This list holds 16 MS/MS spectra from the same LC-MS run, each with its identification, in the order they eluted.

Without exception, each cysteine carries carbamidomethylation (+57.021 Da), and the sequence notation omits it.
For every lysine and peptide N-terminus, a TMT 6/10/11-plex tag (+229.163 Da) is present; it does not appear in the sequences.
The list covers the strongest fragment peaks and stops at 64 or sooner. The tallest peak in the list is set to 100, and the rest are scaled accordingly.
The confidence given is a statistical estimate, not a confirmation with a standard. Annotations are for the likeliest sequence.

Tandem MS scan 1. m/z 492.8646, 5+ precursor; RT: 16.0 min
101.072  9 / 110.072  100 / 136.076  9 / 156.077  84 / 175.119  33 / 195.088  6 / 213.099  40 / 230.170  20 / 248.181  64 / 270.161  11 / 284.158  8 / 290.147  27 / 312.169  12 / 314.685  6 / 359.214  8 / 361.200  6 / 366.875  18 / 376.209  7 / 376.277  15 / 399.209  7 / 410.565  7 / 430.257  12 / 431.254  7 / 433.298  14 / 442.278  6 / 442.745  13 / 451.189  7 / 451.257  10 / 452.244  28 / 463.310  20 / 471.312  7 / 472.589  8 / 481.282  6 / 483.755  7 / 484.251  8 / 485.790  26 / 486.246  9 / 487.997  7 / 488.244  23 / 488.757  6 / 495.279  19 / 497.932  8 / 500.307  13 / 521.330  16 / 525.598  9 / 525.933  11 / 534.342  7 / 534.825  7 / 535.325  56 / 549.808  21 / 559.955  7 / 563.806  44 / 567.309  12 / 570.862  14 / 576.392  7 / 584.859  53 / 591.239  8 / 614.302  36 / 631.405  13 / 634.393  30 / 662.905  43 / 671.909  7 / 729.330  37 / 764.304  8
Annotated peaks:
230.170	cleaved tag
376.277	y1
433.298	y2
500.307	b3
631.405	y4
101.072	immonium Q
534.342	y3
Putative peptide: AAQQAASSSGQGQQAQTPTGK, strong
Explained intensity: 8%

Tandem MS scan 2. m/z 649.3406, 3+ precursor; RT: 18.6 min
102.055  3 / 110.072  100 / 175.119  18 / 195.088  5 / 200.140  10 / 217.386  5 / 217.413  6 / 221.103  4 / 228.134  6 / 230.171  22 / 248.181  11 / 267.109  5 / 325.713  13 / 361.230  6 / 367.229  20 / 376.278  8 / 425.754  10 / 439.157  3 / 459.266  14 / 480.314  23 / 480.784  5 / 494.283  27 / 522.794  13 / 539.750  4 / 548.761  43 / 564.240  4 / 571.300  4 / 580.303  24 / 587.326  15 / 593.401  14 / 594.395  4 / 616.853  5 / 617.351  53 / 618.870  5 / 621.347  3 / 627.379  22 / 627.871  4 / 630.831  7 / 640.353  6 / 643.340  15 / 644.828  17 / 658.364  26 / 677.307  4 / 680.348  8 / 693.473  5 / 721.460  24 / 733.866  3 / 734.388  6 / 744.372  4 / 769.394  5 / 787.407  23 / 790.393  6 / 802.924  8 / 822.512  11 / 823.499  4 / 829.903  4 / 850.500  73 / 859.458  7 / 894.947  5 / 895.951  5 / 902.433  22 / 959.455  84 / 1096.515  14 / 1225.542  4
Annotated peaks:
110.072	immonium H
959.455	y10
850.500	b6
548.761	y11++
494.283	b7++
658.364	y7
580.303	b9++
721.460	b5
787.407	y8
480.314	b2
230.171	cleaved tag
902.433	y9
367.229	b1
175.119	y1
644.828	b10++
643.340	precursor-H2O+++
587.326	y6
459.266	y5
593.401	b3
1096.515	y11
325.713	b4++
522.794	b8++
425.754	b6++
680.348	b11++
790.393	y16++
228.134	int GGL
361.230	b5++
195.088	int HG
769.394	y8-H2O
267.109	int EH
744.372	b12++
829.903	b15++
539.750	y11-H2O++
571.300	b9-H2O++
677.307	y14++
439.157	int EHGD
102.055	immonium E
Putative peptide: HLLGAEHGDEAQGGGLR, very strong
Explained intensity: 77%

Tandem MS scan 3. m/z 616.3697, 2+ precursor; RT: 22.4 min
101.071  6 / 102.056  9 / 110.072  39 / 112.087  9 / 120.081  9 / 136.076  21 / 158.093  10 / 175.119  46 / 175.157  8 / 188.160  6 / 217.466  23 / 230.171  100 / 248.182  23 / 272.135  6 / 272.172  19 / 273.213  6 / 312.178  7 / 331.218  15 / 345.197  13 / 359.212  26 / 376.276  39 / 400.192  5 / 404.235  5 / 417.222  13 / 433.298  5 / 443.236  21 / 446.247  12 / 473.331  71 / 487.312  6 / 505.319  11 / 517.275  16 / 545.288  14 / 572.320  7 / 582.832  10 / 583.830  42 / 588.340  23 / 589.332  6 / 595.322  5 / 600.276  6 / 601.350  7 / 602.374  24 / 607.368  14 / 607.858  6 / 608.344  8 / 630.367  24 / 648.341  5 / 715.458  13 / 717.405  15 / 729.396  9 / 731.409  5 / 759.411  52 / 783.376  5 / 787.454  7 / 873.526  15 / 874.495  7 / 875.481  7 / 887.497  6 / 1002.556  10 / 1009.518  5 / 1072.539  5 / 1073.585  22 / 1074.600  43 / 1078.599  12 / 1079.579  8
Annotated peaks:
230.171	cleaved tag
473.331	y2
759.411	b5
376.276	y1
359.212	b1
602.374	y3
630.367	b4
873.526	y6
331.218	a1
607.368	precursor-H2O++
715.458	y4
446.247	b2
102.056	immonium E
607.858	precursor-NH3++
Putative peptide: ESAIEPK, very strong
Explained intensity: 40%

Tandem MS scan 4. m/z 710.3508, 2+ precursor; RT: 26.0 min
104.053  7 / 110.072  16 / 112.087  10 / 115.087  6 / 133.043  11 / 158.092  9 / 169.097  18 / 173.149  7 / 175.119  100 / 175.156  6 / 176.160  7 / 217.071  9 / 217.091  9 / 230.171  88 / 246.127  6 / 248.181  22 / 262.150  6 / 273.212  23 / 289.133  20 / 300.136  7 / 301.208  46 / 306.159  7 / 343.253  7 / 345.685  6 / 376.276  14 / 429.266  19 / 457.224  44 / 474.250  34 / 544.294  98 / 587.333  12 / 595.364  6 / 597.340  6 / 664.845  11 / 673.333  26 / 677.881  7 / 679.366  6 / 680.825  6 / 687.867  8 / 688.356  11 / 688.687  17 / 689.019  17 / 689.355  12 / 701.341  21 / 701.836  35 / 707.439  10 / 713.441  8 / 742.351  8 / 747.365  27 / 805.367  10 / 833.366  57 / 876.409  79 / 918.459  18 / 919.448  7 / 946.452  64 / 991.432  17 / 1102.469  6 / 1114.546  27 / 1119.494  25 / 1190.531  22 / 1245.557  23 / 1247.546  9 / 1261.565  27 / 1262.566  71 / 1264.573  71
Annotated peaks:
175.119	y1
544.294	b3
230.171	cleaved tag
876.409	y7
946.452	b6
833.366	b5
301.208	b1
457.224	y4-NH3
701.836	precursor-NH3++
474.250	y4
1114.546	b8
747.365	y6
673.333	b4
1119.494	y9
273.212	a1
701.341	precursor-H2O++
289.133	y2-NH3
429.266	b2
169.097	int PA
918.459	a6
991.432	y8
587.333	y5
133.043	immonium C(cam)
805.367	a5
112.087	immonium R-NH3
158.092	y1-NH3
300.136	int PAM
104.053	immonium M
306.159	y2
1102.469	y9-NH3
Putative peptide: AQDECLPAMR, very strong
Explained intensity: 67%

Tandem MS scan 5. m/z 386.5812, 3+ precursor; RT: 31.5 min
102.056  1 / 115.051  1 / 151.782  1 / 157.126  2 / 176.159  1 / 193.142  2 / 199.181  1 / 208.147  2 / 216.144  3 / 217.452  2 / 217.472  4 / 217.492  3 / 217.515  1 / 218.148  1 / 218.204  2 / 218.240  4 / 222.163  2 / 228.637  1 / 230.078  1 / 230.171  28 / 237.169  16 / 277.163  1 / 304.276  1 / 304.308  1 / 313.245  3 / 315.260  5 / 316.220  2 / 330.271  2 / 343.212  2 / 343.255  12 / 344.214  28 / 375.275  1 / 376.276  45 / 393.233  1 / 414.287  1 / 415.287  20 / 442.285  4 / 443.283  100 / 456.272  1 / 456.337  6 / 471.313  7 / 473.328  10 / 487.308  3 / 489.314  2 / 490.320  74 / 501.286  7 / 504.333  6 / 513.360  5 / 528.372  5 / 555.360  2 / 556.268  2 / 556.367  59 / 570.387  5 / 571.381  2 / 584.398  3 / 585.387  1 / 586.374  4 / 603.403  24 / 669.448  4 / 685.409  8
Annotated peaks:
376.276	y1
230.171	cleaved tag
237.169	y2++
343.255	b1
473.328	y2
685.409	b5
456.337	b2
513.360	b3
570.387	b4
315.260	a1
230.078	int GGD
Putative peptide: ILGGDPK, very strong
Explained intensity: 26%

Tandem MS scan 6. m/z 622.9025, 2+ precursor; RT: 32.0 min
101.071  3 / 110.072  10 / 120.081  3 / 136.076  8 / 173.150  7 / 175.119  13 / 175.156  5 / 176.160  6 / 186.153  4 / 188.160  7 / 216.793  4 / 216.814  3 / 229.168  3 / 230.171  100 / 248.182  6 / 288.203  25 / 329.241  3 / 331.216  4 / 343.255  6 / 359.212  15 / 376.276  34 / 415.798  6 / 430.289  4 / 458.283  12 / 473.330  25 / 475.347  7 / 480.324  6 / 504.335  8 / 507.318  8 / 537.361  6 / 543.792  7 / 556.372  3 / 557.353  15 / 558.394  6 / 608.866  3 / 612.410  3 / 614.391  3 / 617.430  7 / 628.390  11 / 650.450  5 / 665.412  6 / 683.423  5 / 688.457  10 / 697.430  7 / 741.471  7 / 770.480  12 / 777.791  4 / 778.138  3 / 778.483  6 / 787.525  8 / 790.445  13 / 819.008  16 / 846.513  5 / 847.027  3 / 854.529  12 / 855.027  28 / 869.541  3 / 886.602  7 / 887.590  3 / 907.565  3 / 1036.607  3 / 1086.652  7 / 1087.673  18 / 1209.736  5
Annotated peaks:
230.171	cleaved tag
376.276	y1
359.212	b1
557.353	b3
458.283	b2
628.390	b4
688.457	y4
787.525	y5
504.335	y2
886.602	y6
617.430	y3
741.471	b5
430.289	a2
331.216	a1
869.541	b6
614.391	precursor-NH3++
101.071	immonium Q
Putative peptide: EVVALQK, very strong
Explained intensity: 41%

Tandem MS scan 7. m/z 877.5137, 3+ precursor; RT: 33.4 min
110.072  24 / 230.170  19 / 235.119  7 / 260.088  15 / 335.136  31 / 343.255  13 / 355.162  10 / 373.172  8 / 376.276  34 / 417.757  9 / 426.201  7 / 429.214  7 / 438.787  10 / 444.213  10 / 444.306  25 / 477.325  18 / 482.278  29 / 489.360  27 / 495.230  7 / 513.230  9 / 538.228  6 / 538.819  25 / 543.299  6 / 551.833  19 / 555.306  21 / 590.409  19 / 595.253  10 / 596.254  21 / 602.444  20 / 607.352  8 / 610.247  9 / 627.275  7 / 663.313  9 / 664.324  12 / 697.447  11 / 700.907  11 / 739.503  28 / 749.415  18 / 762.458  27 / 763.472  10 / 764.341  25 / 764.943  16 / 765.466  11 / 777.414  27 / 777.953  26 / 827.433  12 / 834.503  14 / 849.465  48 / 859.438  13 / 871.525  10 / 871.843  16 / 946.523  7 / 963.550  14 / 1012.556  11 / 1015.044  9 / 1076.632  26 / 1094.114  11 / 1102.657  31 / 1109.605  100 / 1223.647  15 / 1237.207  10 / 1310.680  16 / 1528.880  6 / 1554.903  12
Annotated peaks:
376.276	y1
1102.657	y7
482.278	b7++
739.503	y4
489.360	y2
1076.632	b8
777.953	y11++
444.306	b2
538.819	b8++
110.072	immonium H
602.444	y3
230.170	cleaved tag
551.833	y7++
871.843	precursor-NH3+++
764.943	b12++
963.550	b7
834.503	b6
343.255	b1
1554.903	y11
700.907	b11++
1094.114	y17++
697.447	b5
355.162	int QPE
438.787	y5++
1015.044	b16++
417.757	b6++
607.352	y8-NH3++
946.523	b15++
1528.880	b12
Putative peptide: LTPGVHELPVQQPEHHILK, very strong
Explained intensity: 46%

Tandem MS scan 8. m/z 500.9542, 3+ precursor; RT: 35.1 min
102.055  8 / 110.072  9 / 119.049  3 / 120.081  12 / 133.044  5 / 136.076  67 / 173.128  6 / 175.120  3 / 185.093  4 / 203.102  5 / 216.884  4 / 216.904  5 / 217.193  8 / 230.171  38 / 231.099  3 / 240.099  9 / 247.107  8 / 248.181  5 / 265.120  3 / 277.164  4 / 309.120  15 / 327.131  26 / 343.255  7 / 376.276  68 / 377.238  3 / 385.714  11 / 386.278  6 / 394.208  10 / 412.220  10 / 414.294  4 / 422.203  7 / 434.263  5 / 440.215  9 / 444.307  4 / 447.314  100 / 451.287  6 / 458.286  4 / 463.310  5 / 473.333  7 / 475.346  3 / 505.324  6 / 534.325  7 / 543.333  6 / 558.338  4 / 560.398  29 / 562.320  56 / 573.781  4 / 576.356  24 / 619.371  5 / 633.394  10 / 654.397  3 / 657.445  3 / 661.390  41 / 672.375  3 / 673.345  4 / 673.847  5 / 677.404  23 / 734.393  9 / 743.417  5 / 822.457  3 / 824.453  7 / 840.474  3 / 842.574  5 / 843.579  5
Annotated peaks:
447.314	y2
376.276	y1
136.076	immonium Y
562.320	b3
661.390	b4
230.171	cleaved tag
576.356	y3
677.404	y4
120.081	immonium F
633.394	a4
412.220	y5-NH3++
247.107	int YT-H2O
102.055	immonium E
824.453	b5
534.325	a3
203.102	int TE-CO
434.263	b2
840.474	y5
231.099	int TE
822.457	y5-H2O
377.238	b1
265.120	int YT
Putative peptide: FGQVYTEAK, very strong
Explained intensity: 64%

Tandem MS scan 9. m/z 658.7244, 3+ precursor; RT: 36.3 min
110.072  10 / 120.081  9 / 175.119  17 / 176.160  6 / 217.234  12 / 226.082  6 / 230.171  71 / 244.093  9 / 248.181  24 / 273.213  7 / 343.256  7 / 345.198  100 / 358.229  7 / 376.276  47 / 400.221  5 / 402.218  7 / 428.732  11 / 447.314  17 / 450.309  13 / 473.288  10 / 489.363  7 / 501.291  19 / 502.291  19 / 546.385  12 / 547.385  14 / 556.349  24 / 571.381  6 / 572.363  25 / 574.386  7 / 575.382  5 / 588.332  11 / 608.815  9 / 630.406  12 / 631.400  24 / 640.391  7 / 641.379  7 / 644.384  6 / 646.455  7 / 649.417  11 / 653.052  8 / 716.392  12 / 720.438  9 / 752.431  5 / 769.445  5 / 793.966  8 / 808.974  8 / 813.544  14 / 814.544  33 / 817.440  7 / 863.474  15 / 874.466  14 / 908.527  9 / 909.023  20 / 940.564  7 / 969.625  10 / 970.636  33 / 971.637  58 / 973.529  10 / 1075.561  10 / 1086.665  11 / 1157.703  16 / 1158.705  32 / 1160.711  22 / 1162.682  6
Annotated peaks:
230.171	cleaved tag
556.349	b6++
175.119	y1
863.474	y7
450.309	b4++
1075.561	y9
120.081	immonium F
720.438	b9++
793.966	b10++
808.974	y12++
653.052	precursor-NH3+++
358.229	b1
752.431	y11++
Putative peptide: QLAKPDNTLFVNR, strong
Explained intensity: 20%

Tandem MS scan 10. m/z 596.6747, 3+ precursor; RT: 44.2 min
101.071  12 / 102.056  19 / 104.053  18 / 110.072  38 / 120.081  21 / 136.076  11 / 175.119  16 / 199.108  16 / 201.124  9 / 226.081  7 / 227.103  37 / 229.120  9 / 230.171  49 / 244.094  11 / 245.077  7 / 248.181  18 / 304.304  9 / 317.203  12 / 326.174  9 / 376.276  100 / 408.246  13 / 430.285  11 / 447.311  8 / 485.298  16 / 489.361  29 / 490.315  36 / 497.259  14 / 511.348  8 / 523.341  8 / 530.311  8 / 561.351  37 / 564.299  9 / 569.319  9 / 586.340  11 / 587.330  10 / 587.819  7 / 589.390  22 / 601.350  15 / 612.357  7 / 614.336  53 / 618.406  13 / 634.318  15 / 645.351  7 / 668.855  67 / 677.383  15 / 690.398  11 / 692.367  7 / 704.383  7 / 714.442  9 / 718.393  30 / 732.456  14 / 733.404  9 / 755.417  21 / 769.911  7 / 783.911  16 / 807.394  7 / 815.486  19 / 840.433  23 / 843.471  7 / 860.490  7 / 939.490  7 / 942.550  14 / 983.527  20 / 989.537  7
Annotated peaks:
230.171	cleaved tag
110.072	immonium H
175.119	y1
601.350	b4
634.318	y5
942.550	b7
497.259	y4
714.442	b5
Putative peptide: AVNSILDLVHHANR, strong
Explained intensity: 15%

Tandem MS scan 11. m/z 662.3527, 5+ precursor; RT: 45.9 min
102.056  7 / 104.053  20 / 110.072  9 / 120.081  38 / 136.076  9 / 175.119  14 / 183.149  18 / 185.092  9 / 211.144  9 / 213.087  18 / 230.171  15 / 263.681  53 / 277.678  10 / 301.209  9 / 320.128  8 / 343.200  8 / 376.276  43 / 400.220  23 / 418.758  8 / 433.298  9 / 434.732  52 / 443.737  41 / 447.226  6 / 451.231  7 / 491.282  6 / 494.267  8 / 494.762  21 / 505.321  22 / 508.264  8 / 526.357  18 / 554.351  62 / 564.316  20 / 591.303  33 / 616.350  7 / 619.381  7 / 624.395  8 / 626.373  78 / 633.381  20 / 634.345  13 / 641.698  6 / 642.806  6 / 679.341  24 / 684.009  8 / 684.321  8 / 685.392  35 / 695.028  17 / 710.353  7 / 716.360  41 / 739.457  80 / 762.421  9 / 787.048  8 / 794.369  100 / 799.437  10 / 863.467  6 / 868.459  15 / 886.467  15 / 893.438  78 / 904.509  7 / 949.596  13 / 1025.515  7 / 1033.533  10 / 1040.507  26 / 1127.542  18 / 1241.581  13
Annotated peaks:
739.457	b5
626.373	b4
376.276	y1
716.360	y14+++
505.321	y2
104.053	immonium M
633.381	y3
230.171	cleaved tag
949.596	b7
301.209	b1
762.421	y4
684.009	y13+++
787.048	y16+++
102.056	immonium E
1025.515	y13++
616.350	y3-NH3
863.467	y5
Putative peptide: APLDIPIPDPPPKDDEM[+15.9949]ETEQEK, very strong
Explained intensity: 29%

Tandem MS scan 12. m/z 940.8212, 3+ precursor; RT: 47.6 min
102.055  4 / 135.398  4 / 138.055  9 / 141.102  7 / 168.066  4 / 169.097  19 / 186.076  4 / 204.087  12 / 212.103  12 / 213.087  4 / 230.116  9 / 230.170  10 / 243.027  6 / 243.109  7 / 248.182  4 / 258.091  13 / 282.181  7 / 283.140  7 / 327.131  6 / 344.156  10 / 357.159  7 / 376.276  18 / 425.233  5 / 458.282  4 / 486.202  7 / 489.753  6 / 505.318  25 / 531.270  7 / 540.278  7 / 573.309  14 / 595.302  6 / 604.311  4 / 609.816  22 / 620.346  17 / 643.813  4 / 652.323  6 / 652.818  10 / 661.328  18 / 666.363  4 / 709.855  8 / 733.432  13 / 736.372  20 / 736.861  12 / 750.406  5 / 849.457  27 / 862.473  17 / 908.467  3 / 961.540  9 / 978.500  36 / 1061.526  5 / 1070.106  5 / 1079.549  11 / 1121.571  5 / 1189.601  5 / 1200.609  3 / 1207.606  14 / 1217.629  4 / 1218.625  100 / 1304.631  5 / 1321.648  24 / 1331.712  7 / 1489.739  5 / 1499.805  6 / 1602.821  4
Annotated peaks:
1218.625	y8
978.500	b6
849.457	b5
505.318	y2
1321.648	b9
609.816	y8++
736.372	b4
169.097	int PA
376.276	y1
620.346	y3
862.473	y5
1207.606	b8
573.309	b3
258.091	int PC
733.432	y4
212.103	int NP
1079.549	b7
344.156	int TQN
230.170	cleaved tag
230.116	int TQ
961.540	y6
283.140	int NPA
282.181	int PAL
357.159	int PCV
1331.712	y9
243.109	int QN
486.202	int PCVE
141.102	int PA-CO
1499.805	y11
1189.601	b8-H2O
1121.571	y7
750.406	y11++
1304.631	b9-NH3
1489.739	b11
666.363	y9++
1602.821	b12
102.055	immonium E
458.282	b2
1200.609	y8-H2O
Putative peptide: EVDYLETQNPALPCVELDEK, very strong
Explained intensity: 76%

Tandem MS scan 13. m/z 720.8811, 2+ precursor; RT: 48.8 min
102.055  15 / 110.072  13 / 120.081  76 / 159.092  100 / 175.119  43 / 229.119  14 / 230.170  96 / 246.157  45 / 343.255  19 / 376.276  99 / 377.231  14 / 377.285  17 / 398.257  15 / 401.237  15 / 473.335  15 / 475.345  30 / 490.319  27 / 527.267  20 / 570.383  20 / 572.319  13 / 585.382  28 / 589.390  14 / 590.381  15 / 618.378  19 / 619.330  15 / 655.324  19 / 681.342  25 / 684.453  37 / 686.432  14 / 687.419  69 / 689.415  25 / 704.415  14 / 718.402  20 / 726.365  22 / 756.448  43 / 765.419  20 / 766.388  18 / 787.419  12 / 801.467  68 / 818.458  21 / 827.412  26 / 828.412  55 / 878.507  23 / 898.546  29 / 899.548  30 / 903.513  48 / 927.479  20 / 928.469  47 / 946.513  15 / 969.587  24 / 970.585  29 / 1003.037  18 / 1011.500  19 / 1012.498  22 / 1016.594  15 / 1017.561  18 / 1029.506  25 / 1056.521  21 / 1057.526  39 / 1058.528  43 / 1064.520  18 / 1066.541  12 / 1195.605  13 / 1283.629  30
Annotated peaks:
230.170	cleaved tag
120.081	immonium F
246.157	y2
175.119	y1
878.507	b6
765.419	b5
1064.520	y10
102.055	immonium E
1195.605	b9
Putative peptide: FSMGLLMGEAR, strong
Explained intensity: 19%

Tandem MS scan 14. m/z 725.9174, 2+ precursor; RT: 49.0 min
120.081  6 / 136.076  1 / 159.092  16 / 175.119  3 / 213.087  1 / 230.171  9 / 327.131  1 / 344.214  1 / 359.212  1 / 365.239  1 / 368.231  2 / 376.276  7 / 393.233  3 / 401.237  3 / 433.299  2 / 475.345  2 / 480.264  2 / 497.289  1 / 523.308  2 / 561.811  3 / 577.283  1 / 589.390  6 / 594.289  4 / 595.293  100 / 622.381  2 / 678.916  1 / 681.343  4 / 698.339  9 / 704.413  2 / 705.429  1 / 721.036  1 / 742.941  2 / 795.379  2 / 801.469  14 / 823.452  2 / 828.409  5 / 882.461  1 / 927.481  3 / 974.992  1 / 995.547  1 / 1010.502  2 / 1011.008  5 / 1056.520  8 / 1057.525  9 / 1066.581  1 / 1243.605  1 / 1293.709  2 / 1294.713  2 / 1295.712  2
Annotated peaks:
230.171	cleaved tag
120.081	immonium F
175.119	y1
368.231	y3-NH3
359.212	b1
1066.581	b7
882.461	b5
995.547	b6
Putative peptide: EFTQFLAPLR, strong
Explained intensity: 9%

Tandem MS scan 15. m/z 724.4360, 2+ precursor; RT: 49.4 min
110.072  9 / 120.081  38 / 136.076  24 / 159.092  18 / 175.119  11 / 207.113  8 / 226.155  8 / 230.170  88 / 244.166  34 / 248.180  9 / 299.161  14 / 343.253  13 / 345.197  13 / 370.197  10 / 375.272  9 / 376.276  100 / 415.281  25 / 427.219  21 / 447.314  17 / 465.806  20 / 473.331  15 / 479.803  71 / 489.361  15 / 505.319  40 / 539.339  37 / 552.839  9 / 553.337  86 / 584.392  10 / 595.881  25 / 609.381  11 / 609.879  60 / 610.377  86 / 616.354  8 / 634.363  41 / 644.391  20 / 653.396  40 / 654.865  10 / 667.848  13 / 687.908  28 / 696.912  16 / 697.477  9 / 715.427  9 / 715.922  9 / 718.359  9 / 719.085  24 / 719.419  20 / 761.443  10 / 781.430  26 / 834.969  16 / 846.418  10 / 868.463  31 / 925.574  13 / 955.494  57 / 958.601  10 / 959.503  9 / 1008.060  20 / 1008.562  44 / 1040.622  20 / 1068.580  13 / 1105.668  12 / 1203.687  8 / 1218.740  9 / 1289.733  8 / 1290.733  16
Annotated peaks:
376.276	y1
230.170	cleaved tag
489.361	y2
345.197	b1
846.418	b5
715.922	precursor-NH3++
959.503	b6
715.427	precursor-H2O++
718.359	b4
Putative peptide: DMLEQLLK, strong
Explained intensity: 17%
Likely co-fragmented peptide: KIEEFLSSFEEK/3 at m/z 725.09, with y2 505.319, y3 634.363, y4 781.430, y5 868.463, y6 955.494, b4 958.601, y7 1068.580, b5 1105.668, b6 1218.740

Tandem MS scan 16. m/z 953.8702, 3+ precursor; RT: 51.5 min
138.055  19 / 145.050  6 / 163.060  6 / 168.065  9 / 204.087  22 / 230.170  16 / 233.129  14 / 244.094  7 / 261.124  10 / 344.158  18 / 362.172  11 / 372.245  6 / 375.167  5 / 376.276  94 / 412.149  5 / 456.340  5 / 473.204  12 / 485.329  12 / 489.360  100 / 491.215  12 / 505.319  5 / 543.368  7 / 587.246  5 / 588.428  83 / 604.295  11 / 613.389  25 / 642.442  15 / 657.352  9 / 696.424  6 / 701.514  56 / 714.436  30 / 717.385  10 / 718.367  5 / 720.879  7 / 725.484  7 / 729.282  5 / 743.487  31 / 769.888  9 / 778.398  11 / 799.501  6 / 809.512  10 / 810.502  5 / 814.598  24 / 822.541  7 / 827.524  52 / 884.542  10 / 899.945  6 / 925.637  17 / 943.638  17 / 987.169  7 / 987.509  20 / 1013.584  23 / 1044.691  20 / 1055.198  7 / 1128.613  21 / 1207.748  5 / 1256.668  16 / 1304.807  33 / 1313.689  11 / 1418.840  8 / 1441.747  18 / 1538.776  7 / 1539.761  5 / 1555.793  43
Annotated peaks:
489.360	y2
376.276	y1
588.428	y3
701.514	y4
827.524	b6
1555.793	b13
1304.807	y9
714.436	b5
613.389	b4
814.598	y5
1013.584	b8
1128.613	b9
1044.691	y7
344.158	int PYT-H2O
1441.747	b12
925.637	y6-H2O
943.638	y6
1256.668	b10
230.170	cleaved tag
233.129	int PY-CO
485.329	b3
491.215	int PYTE
604.295	int PYTEL
1313.689	b11
362.172	int PYT
809.512	b6-H2O
717.385	int PYTELL
884.542	b7
261.124	int PY
1418.840	y10
244.094	int DQ
1538.776	b13-NH3
372.245	b2
696.424	b5-H2O
1207.748	y8
810.502	b6-NH3
375.167	int NPY
Putative peptide: AALQTIGEDQGQNPYTELLVLK, very strong
Explained intensity: 77%

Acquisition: Source organism: Rattus norvegicus. The sample: material: adenohypophysis; multiplexed conditions: negative control and GnRH (gonadorelin) treated. Proteins were cut into peptides with trypsin. Fragmentation: HCD; instrument: Q Exactive HF.